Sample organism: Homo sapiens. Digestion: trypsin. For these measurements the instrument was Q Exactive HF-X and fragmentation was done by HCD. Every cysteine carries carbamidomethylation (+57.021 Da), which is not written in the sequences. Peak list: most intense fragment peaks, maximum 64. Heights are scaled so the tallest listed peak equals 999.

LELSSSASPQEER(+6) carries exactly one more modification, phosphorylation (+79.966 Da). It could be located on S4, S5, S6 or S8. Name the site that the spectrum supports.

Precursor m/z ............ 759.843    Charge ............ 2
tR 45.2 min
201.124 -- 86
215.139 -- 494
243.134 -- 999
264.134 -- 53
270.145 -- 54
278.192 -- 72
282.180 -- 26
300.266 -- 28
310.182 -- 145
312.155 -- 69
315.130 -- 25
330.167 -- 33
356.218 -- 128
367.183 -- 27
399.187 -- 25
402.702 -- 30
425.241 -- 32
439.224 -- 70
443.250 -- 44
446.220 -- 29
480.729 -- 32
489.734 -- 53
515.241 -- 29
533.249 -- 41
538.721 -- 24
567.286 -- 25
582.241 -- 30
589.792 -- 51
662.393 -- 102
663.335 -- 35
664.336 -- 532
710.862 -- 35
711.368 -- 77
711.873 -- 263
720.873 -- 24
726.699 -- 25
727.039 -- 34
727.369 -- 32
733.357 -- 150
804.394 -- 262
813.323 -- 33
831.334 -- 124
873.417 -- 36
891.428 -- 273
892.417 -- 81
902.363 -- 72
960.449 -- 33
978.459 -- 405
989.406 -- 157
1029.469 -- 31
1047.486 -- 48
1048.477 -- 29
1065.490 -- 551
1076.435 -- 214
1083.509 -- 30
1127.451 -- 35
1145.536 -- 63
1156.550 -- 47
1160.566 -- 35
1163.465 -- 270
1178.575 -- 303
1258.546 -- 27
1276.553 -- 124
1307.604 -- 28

Modified at S8: LELSSSAS(ph)PQEER(+6). Checked against y6 at 831.334 and y7 at 902.363: S8 fits, no fit for S6. A modification at S8 accounts for y6 at 831.334, y7 at 902.363 and y8 at 989.406, whereas one at S5 does not. Looking at y6 at 831.334, y8 at 989.406 and y9 at 1076.435, the match is with S8, not with S4.

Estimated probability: 99%
Marked peaks: y2 = 310.182, y3 = 439.224, y4 = 567.286, y5 = 664.336, y6 = 831.334, y7 = 902.363, y8 = 989.406, y9 = 1076.435, y9++ = 538.721, y10 = 1163.465, y10++ = 582.241, y11 = 1276.553, b2 = 243.134, b3 = 356.218, b4 = 443.250, y6-H3PO4 = 733.357, y6-H2O = 813.323, y6-H3PO4++ = 367.183, y7-H3PO4 = 804.394, y7-H3PO4++ = 402.702, y8-H3PO4 = 891.428, y8-H3PO4++ = 446.220, y9-H3PO4 = 978.459, y9-H3PO4++ = 489.734, y10-H3PO4 = 1065.490, y10-H3PO4++ = 533.249, y11-H3PO4 = 1178.575, y11-H2O = 1258.546, y11-H3PO4++ = 589.792, b4-H2O = 425.241, a2 = 215.139, parent-H3PO4++ = 710.862, int. LS = 201.124, int. ELS-H2O = 312.155, int. ELS = 330.167